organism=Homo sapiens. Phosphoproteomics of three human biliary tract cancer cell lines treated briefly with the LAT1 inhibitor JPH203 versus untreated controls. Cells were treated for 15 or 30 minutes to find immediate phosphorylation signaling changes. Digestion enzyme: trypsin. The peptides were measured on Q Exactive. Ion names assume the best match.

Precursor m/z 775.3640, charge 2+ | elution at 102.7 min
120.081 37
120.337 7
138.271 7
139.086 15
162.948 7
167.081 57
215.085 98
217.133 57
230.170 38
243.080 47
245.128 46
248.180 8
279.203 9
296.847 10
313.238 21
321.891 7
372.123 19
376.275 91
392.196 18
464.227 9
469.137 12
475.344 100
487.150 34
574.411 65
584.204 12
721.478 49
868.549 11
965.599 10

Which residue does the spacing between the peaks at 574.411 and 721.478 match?
Subtraction gives 147.067, which matches the residue mass of phenylalanine (F) (147.068).

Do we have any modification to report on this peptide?
Yes, the peptide carries acetylation on the N-terminus, phosphorylation on S1 and a TMT 6/10/11-plex tag on K10.

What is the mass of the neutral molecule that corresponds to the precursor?
1548.713 Da, i.e. (m/z − 1.00728) × 2.

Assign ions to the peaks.
475.344: y2
376.275: y1
574.411: y3
217.133: internal PF-CO
721.478: y4
243.080: b2-H3PO4
245.128: internal PF
230.170: whole tag
120.081: F immonium
487.150: b4-H3PO4
372.123: b3-H3PO4
392.196: internal PFF
584.204: b5-H3PO4
868.549: y5
965.599: y6

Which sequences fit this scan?
(ac)-S(ph)MEDPFFVVK(tmt) (prob. 99%)

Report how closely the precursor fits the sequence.
The expected m/z is 775.3642, making the error -0.2 ppm.